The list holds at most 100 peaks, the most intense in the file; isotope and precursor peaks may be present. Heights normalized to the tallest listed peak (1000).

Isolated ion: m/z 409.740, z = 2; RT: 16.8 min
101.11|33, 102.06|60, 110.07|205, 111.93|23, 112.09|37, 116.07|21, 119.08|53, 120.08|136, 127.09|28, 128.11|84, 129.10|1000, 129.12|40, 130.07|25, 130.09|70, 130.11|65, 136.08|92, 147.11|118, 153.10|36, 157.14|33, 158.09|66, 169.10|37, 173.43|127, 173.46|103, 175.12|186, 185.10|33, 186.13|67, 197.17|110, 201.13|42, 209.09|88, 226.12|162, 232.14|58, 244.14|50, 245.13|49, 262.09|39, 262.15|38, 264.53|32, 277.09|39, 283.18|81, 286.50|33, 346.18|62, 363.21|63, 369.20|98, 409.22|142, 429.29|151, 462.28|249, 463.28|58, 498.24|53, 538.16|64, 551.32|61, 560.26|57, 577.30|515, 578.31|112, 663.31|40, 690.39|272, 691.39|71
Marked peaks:
| m/z | ion |
|---|---|
| 101.11 | a(1)+ |
| 112.09 | immonium R-NH3 |
| 158.09 | y(1)-NH3+ |
| 175.12 | y(1)+ |
| 245.13 | y(2)-NH3+ |
| 262.15 | y(2)+ |
| 346.18 | y(3)-NH3+ |
| 363.21 | y(3)+ |
| 462.28 | y(4)+ |
| 463.28 | y(4)+ 13C |
| 577.30 | y(5)+ |
| 578.31 | y(5)+ 13C |
| 690.39 | y(6)+ |
| 691.39 | y(6)+ 13C |
Proposed sequence: KIDVTSR 99%
Modifications: none
Chemical formula: C34H63N11O12
Bond coverage: 6 of 6
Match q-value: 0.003
Source protein: Major outer membrane protein (HMPREF0397_1003, D5RCR8)
Residues: 146-152
Taxon: Fusobacterium nucleatum
Neutral mass: 817.465 Da

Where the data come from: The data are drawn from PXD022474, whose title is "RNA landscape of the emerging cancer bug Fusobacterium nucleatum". In terms of species, the sample is from Fusobacterium nucleatum subsp. nucleatum ATCC 23726. Proteins alkylated, acetone precipitated and trypsin digested; peptides desalted and analysed by nano LC-MS/MS on an Orbitrap Fusion with PicoView ion source. Sample details: strain: ATCC 23726. Digested with trypsin. How were the spectra acquired? On Orbitrap Fusion, using HCD.